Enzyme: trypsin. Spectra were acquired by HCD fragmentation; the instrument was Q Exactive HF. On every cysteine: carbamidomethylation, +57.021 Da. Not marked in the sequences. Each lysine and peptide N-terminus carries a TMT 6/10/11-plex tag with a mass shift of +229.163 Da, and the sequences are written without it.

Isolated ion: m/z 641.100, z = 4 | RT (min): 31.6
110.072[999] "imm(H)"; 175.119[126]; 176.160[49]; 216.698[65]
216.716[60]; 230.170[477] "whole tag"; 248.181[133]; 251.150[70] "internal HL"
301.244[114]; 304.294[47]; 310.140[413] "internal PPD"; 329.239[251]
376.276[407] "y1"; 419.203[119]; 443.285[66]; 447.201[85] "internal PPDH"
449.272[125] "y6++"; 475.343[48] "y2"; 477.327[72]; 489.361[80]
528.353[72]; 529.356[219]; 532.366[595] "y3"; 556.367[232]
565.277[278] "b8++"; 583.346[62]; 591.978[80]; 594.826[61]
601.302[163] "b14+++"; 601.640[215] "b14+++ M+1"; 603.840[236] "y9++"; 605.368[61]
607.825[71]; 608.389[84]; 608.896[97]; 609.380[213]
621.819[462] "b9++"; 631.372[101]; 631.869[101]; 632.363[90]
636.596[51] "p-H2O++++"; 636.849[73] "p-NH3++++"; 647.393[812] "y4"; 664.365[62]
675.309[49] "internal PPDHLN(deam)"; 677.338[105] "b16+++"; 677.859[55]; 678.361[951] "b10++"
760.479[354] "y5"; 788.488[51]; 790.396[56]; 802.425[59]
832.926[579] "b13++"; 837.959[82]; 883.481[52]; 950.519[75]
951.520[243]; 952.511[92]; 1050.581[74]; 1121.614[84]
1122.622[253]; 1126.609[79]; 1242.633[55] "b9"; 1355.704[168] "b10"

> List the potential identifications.
#1 AANRDENEIIPPDHLN(deam)GVK - 99%

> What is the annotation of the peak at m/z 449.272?
What appears at m/z 449.272 is y6++, namely the last 6 residues (HLNGVK), charge 2+.

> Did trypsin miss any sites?
Number missed: 1, directly after R4.

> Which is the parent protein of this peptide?
45 kDa calcium-binding protein (Sdf4, Q91ZS3), residues 47 to 65.